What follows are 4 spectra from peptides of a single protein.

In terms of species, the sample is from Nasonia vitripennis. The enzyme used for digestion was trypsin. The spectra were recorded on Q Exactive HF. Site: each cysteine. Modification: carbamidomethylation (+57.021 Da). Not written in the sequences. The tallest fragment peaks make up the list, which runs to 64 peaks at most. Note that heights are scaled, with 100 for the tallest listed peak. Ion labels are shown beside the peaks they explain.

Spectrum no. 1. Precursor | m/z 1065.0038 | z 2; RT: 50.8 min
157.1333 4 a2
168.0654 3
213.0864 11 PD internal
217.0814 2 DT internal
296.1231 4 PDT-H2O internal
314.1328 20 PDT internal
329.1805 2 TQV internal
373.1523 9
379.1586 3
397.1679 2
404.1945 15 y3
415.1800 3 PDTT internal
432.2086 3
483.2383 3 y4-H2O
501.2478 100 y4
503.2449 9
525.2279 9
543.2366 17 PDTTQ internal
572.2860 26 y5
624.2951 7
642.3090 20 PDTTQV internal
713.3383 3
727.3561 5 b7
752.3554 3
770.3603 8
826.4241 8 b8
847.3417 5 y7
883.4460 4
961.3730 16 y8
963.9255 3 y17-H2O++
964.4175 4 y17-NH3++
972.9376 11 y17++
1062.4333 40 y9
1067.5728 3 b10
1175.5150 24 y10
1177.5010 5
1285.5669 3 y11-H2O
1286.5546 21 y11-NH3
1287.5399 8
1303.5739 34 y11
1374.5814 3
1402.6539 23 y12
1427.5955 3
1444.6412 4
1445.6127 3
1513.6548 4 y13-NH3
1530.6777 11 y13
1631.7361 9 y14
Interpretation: ALPDTTQVQITNCDAPPCK - 0.99

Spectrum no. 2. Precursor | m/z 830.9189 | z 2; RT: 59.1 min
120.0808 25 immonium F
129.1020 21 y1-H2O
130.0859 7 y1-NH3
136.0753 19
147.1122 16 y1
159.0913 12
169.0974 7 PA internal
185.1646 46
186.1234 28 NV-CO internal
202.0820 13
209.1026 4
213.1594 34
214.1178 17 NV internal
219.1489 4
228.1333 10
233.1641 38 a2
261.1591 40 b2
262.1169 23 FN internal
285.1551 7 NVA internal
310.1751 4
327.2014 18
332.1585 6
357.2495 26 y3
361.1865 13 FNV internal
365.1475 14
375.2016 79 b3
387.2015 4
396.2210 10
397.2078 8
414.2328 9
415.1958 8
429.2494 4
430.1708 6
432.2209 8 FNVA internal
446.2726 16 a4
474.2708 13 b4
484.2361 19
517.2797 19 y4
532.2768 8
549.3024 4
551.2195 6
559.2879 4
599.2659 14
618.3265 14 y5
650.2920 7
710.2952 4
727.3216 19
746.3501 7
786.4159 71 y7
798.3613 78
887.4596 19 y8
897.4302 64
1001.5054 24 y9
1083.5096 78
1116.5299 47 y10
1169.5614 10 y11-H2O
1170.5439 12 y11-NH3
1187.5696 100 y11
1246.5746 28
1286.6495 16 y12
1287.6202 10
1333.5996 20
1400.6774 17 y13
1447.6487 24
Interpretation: IFNVADNTPATCPLK - 0.99
Probably co-isolated: VLNSYWVAQDSSYK/2 at m/z 830.41, with b2 213.1594, y2 310.1751, b3 327.2014, y3 397.2078, b4 414.2328, y4 484.2361, y5 599.2659, y6 727.3216, y7 798.3613, y8 897.4302, y9 1083.5096, y10 1246.5746, y11 1333.5996, y12 1447.6487

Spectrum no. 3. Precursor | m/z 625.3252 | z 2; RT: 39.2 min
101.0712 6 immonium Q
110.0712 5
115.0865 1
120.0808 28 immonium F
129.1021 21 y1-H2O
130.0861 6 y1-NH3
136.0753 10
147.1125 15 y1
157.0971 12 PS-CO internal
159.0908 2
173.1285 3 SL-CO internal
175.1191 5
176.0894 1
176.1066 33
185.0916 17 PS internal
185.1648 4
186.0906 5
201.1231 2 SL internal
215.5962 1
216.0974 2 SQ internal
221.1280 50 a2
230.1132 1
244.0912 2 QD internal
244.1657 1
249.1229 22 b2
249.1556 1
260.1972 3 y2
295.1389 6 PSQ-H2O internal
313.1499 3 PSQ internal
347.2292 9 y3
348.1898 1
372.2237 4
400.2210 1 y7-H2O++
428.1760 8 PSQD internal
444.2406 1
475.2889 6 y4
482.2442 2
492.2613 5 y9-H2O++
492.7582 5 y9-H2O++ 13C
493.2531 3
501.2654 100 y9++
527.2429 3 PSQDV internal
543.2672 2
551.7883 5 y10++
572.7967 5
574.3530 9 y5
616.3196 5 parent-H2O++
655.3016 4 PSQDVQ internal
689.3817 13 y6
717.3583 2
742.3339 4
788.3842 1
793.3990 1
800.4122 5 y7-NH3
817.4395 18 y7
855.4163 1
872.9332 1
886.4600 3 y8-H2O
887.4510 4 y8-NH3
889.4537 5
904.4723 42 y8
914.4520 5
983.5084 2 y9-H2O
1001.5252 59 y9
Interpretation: FTPSQDVQSLK - 0.99

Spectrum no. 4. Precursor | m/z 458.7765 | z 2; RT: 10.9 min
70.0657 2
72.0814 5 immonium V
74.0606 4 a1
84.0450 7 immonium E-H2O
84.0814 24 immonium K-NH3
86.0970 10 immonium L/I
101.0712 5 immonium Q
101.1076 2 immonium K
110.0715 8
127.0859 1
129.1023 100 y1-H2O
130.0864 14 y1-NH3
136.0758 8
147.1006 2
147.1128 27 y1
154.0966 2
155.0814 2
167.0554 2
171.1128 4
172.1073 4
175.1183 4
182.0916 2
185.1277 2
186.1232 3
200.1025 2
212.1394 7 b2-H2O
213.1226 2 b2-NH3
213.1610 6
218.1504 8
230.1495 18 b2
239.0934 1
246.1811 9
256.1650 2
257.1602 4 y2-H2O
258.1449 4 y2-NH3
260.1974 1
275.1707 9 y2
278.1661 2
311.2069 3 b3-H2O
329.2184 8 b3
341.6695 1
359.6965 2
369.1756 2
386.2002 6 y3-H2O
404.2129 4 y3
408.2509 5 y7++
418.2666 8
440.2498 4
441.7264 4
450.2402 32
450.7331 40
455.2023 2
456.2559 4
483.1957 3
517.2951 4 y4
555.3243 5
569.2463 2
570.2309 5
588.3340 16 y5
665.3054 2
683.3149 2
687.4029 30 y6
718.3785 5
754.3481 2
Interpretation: TKVAIEQK - 0.99

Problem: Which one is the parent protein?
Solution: MD-2-related lipid-recognition domain-containing protein (100120887, A0A7M7G358).

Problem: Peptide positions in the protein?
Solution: ALPDTTQVQITNCDAPPCK (31-49), TKVAIEQK (54-61), FTPSQDVQSLK (62-72), IFNVADNTPATCPLK (98-112).

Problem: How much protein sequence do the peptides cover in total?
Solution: 53/157 residues (34%).